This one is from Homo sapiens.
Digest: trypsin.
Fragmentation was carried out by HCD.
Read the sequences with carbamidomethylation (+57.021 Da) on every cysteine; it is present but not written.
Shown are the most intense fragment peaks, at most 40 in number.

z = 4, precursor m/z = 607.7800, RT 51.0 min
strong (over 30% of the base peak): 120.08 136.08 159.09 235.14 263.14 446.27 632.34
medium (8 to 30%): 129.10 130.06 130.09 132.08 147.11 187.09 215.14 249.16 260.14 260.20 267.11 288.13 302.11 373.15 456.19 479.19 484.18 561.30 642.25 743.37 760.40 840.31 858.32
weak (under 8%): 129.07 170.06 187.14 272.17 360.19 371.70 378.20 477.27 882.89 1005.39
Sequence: VYITWPDEHYSEFQADWLK selected as M+1, 80%; alternatively VYITWPDEHYSEFQ[+0.9840]ADWLK, 10%
A deamidated peptide is hard to tell from a heavier isotope of the unmodified one.
Protein: Gamma-butyrobetaine dioxygenase (BBOX1, O75936)
Position in protein: 74-92
Protein's organism: Homo sapiens
Measured neutral mass: 2427.091 Da (M+1 peak)
Interpreted peaks for the leading candidate:
m/z 235.14: a2
m/z 136.08: Imm-Y
m/z 120.08: Imm-F
m/z 159.09: Imm-W
m/z 632.34: y5
m/z 263.14: b2
m/z 446.27: y3
m/z 561.30: y4
m/z 743.37: y6-NH3
m/z 373.15: internal-ADW
m/z 260.20: y2
m/z 147.11: y1
m/z 260.14: internal-TW-CO
m/z 642.25: internal-PDEHY
m/z 288.13: internal-TW
m/z 215.14: internal-IT
m/z 130.09: y1-NH3
m/z 302.11: internal-DW
m/z 479.19: internal-PDEH
m/z 760.40: b6
m/z 129.10: y1-H2O
m/z 267.11: internal-EH
m/z 360.19: internal-YIT-H2O
m/z 882.89: y14++
m/z 187.14: internal-IT-CO
m/z 477.27: b4
m/z 371.70: y6-H2O++
m/z 378.20: internal-YIT